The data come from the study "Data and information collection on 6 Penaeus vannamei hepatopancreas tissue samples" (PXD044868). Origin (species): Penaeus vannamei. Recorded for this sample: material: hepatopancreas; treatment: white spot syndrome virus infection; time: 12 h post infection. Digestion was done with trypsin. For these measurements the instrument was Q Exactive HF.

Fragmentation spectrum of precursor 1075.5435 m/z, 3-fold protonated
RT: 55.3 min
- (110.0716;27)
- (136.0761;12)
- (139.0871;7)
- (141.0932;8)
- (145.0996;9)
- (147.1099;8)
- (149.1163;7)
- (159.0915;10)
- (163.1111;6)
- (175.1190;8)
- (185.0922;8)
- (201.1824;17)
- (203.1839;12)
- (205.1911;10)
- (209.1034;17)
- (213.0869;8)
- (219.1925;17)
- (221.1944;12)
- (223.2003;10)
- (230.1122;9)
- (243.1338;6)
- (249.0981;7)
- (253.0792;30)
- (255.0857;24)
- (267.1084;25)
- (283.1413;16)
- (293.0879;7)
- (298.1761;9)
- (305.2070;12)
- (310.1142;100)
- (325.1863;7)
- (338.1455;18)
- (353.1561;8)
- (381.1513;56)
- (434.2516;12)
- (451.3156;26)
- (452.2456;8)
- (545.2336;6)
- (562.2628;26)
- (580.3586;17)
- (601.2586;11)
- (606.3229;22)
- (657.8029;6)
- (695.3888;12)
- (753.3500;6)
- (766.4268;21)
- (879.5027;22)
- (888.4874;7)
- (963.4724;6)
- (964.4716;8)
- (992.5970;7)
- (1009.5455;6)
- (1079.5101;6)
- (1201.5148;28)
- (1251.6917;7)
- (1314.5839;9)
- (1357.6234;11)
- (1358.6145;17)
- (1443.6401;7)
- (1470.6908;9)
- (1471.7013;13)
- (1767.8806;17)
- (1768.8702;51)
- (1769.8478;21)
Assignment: (itraq8)-M(ox)DWFDADIETQLTSGTTILADEK(itraq8)
How sure: secure, 99%
PTMs: an iTRAQ 8-plex tag on the N-terminus, oxidation on M1 and an iTRAQ 8-plex tag on K23 | Molecular formula: C127[13C]14H222N32[15N]2O49S | Monoisotopic mass: 3223.6056 Da | Cleavages seen: 12 of 22 | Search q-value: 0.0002 | From protein: protein-tyrosine-phosphatase (C7M84_002575, A0A423TQH5) | Position in protein: 889-911 | Protein's organism: Penaeus vannamei | Neutral mass: 3223.609 Da | Order taken from the database: D2-W3, F4-D7, T10-S14, G15-T17
Interpreted peaks: imm W 159.0915 | y(1) 451.3156 | b(1) 452.2456 | y(2) 580.3586 | y(3) 695.3888 | b(3) 753.3500 | y(4) 766.4268 | y(5) 879.5027 | y(6) 992.5970 | b(7) 1201.5148 | y(9) 1251.6917 | b(8) 1314.5839 | b(9) 1443.6401